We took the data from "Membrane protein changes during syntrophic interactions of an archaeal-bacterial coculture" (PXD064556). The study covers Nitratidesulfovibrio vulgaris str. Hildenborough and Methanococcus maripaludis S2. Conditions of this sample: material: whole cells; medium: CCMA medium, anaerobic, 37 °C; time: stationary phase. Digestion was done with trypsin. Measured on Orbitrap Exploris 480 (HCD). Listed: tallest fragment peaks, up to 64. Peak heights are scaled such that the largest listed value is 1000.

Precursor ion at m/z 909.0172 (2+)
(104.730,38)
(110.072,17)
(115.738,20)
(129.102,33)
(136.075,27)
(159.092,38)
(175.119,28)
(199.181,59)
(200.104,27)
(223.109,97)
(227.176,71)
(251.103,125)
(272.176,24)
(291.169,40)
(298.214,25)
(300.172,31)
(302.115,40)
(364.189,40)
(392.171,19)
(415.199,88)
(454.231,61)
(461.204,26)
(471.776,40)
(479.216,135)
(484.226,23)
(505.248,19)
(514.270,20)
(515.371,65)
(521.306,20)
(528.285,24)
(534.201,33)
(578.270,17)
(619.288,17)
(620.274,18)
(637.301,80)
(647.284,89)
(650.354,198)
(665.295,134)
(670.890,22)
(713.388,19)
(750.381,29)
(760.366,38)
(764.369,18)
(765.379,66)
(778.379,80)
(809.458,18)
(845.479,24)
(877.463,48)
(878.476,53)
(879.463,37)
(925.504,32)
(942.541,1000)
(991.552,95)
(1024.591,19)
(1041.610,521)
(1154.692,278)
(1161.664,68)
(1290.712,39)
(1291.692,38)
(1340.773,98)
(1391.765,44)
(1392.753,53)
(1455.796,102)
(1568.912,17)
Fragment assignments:
y3 +SGK 291.169
y4 +Y 454.231
y6 +PV 650.354
y7 +D 765.379
y8 +L 878.476
y9 +L 991.552
y11 +GI 1161.664
y12 +E 1290.712
y13 +T 1391.765
b2 +LL 227.176
b3 +A 298.214
b7 713.388
y1-H2O 129.102
b8-NH3 809.458
a2 199.181
immonium Y 136.075
Likeliest peptide: LLAQTEGILLDPVYSGK (99%)
Mods: none | Theoretical neutral mass: 1815.9982 Da | Error: +11.9 ppm | Intensity explained: 19% | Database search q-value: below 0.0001 | Source protein: 1-aminocyclopropane-1-carboxylate deaminase (DVU_2646, Q728F7) | Location: 277-293 | Organism: Nitratidesulfovibrio vulgaris | Observed mass: 1816.020 Da | Residues whose order the peaks leave open: P12-V13, S15-K17
Probable second peptide in the scan: SYIDWIVPNTDLKVR (2+, m/z 910.00): y1 175.119, b2 251.103, b3 364.189, b4 479.216, y4 515.371, b5 665.295, b6 778.379, y8 942.541, y9 1041.610, y10 1154.692, y11 1340.773, y12 1455.796